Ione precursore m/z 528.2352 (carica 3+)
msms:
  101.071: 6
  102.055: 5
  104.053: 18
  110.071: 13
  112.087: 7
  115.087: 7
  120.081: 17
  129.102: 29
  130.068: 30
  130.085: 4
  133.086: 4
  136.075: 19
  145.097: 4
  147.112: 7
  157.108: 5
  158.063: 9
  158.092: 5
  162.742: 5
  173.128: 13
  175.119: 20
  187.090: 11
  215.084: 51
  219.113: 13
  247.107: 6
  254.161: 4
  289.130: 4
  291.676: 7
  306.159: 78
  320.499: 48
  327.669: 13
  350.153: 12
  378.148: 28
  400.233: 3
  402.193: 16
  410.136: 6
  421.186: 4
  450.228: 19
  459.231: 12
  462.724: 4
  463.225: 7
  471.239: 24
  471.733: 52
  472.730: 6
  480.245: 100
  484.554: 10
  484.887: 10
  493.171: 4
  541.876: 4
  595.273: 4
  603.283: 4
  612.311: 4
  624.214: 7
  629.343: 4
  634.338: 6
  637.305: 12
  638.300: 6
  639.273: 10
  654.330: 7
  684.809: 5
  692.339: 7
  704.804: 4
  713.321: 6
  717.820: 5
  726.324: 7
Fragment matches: y1 +R (175.119); y2 +M (306.159); y3 +D (421.186); y7++ (480.245); y9++ +MD (603.283); y10++ +Y (684.809); y11++ +G (713.321); b1 +(+26)-M (158.063); b2 +G (215.084); b3 +Y (378.148); b5 +MD (624.214); b10++ (639.273); y1-H2O (157.108); y1-NH3 (158.092); y2-NH3 (289.130); y7-H2O++ (471.239); y7-NH3++ (471.733); a1 (130.068); a2 (187.090); a3 (350.153); int PR (254.161); int YMD (410.136); int PRERD (654.330); imm(E) (102.055); imm(M) (104.053); imm(R-NH3) (112.087); imm(Y) (136.075)
Top hit: (+26)-MGYMDPRERDMR
Confidence: probable
Not ruled out: -
Theoretical neutral mass: 1581.6850 Da
Mass error: -0.8 ppm
Matched intensity: 61%
Bonds covered: 7 of 11
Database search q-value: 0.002
Protein match: Splicing factor, proline- and glutamine-rich (SFPQ, P23246)
Precursor neutral mass: 1581.684 Da

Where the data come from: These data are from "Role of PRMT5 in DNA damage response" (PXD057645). The sample derives from Homo sapiens. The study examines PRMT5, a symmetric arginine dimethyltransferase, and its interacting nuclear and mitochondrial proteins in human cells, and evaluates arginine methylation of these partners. The sample: treatment: untreated. Proteolytic enzyme: trypsin. Recorded with HCD fragmentation (instrument: Orbitrap Exploris 240).